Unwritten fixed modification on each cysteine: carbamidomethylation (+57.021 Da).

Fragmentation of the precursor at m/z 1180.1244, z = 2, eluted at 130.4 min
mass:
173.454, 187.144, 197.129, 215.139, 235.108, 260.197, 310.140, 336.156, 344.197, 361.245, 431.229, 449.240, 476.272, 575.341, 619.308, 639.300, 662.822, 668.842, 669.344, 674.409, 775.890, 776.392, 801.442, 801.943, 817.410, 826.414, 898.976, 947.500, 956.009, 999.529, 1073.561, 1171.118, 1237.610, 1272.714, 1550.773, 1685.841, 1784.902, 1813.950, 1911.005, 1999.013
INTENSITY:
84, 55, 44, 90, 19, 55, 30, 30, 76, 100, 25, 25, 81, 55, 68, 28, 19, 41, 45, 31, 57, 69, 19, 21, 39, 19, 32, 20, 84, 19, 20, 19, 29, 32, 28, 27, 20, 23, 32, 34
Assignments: y3 361.25; b2 215.14; y17^2 956.01; y4 476.27; b3-H2O 344.20; a2 187.14; y5 575.34; y2 260.20; b2-H2O 197.13; b18 1999.01; y16-NH3^2 898.98; y17 1911.01; y11 1272.71; y6 674.41; int PPD 310.14; int TFS 336.16; int PPDITD 639.30; b15 1685.84; b4-H2O 431.23; b4 449.24; y16 1813.95; y14^2 isotope 801.94; y17-NH3^2 947.50; b16 1784.90; int FS 235.11; y18^2 999.53; y14^2 801.44; prec-H2O^2 1171.12
Interpretation: ITFSPPDITDREIAEVVDTLK
Match confidence: 99%
Other possibilities: none found
PTMs: none; Theoretical neutral mass: 2358.2319 Da; Backbone bonds with an ion: 11 of 20; Protein: DegT/DnrJ/EryC1/StrS aminotransferase family protein (HMPREF0397_1958, D5RFH3); Location: 12-32; Precursor neutral mass: 2358.234 Da

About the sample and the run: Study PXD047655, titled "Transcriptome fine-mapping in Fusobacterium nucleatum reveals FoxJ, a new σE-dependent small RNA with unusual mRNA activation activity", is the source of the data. The sample was obtained from Fusobacterium nucleatum subsp. nucleatum ATCC 23726. Recorded for this sample: strain: ATCC 23726; material: cells; genome: NZ_CP028109.1. Protease for the digest: trypsin. Note that the data were acquired on Orbitrap Fusion with HCD fragmentation.